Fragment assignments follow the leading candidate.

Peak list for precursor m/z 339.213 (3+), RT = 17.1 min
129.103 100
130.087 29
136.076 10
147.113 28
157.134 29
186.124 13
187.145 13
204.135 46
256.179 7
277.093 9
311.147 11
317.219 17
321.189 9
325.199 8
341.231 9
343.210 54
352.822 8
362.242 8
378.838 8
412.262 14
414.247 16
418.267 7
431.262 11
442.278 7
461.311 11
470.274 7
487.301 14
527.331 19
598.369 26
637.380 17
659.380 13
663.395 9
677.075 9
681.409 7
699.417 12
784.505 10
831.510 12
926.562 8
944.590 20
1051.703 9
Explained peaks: 129.10 [y1-18]; 130.09 [y1-17]; 147.11 [y1]; 157.13 [a2]; 186.12 [y2-18]; 204.14 [y2]; 317.22 [y3]; 341.23 [b3]; 414.25 [internal REK]; 418.27 [y4]; 442.28 [a4]; 470.27 [b4]; 527.33 [internal IREK]; 598.37 [b5]; 681.41 [b6-18]; 699.42 [b6]; 831.51 [y7]; 944.59 [y8]
Suggested sequence: AIREKTLGK
Est. probability: 99%
PTMs: none; Molecular formula: C44H82N14O13; Monoisotopic mass: 1014.6186 Da; Share of listed intensity explained: 60%

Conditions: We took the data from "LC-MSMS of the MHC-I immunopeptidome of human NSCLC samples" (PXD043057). The sample was taken from Homo sapiens. Experimental condition: material: lung tumor tissue; clinical group: non-small cell lung carcinoma; extract: MHC class I immunoprecipitation (W6/32), eluted peptides. The peptides were not produced by a protease digestion step. Measurements were performed with orbitrap as the instrument.